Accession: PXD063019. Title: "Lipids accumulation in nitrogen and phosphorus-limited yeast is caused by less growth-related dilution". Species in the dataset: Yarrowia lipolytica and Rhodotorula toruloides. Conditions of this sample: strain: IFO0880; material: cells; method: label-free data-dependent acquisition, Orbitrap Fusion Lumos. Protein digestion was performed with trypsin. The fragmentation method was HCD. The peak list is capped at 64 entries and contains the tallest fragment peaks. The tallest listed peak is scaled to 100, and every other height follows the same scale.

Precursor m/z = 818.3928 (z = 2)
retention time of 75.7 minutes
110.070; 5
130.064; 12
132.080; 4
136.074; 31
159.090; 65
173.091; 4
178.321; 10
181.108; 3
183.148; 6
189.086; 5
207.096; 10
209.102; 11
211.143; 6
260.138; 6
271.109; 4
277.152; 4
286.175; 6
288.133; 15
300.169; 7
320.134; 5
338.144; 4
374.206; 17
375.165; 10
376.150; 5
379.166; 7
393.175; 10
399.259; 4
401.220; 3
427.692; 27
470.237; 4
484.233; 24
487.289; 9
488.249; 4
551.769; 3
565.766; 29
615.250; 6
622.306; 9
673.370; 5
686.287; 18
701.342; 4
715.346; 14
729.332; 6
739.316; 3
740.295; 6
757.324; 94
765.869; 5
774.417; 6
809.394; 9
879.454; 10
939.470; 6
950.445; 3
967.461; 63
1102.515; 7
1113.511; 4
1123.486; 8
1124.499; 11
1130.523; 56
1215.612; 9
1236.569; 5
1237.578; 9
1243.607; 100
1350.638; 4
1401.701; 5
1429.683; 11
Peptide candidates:
- HAEYNAAPIYLWTS	firm
Chemical formula: C77H106N18O22 | Matched intensity: 86% | Cleavages seen: 11 of 13 | Specificity: one end was not made by the enzyme
Fragment matches: 1243.607 is b11; 757.324 is b7; 159.090 is immonium W; 967.461 is b9; 1130.523 is b10; 136.074 is immonium Y; 565.766 is b10(2+); 427.692 is b8(2+); 484.233 is b9(2+); 686.287 is b6; 374.206 is int(PIY); 288.133 is int(WT); 715.346 is b12(2+); 1429.683 is b12; 209.102 is b2; 207.096 is y2; 393.175 is y3; 375.165 is y3-H2O; 879.454 is y7; 622.306 is b11(2+); 487.289 is int(PIYL); 1215.612 is a11; 300.169 is int(LW); 379.166 is b7(2+); 260.138 is int(WT-CO); 183.148 is int(PI-CO); 729.332 is a7; 211.143 is int(PI); 615.250 is b5; 939.470 is a9; 774.417 is int(PIYLWT); 740.295 is b7-NH3; 320.134 is b3-H2O; 765.869 is b13(2+); 673.370 is int(PIYLW); 110.070 is immonium H; 189.086 is y2-H2O; 338.144 is b3; 277.152 is int(IY); 488.249 is y4-H2O; 739.316 is b7-H2O; 401.220 is int(LWT); 181.108 is a2